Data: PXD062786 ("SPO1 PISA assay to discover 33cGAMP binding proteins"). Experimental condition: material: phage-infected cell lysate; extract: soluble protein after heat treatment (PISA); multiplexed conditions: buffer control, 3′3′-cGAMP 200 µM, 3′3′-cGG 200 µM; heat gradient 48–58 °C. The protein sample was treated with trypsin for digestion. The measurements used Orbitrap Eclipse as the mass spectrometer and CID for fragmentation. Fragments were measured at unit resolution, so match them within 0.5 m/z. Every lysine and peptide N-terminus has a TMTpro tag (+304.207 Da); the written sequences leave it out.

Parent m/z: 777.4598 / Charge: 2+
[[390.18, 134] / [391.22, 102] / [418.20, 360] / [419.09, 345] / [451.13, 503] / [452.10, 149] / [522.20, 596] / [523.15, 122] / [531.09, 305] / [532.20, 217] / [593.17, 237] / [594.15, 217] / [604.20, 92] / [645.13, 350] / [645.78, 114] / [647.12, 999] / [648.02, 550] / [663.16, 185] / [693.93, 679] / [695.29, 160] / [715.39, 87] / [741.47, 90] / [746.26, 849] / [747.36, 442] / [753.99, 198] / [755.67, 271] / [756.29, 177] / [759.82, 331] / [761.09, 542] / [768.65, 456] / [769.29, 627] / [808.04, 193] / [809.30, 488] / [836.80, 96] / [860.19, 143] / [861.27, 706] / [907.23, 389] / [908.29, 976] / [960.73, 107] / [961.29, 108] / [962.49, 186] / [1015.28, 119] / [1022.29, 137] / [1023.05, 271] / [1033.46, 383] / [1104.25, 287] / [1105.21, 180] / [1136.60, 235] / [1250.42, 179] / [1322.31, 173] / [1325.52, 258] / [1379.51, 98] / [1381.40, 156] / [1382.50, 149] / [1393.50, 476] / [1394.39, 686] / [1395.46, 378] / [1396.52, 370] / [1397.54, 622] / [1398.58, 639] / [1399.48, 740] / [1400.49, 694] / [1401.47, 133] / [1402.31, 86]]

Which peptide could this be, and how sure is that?
NLDVNTAAK (prob. 99%)

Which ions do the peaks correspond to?
ion	m/z
y1	451.13
y1 M+1	452.10
y2	522.20
y2 M+1	523.15
b2	532.20
y3	593.17
b3	647.12
b3 M+1	648.02
b4	746.26
b4 M+1	747.36
precursor-H2O++	768.65
b5	860.19
y6	907.23
b6	961.29
y7	1022.29

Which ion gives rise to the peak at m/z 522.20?
At m/z 522.20: y2, corresponding to the last 2 residues (AK), charge 1+.

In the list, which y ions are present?
y1, y2, y3, y6 and y7.

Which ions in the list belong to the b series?
b2, b3, b4, b5 and b6.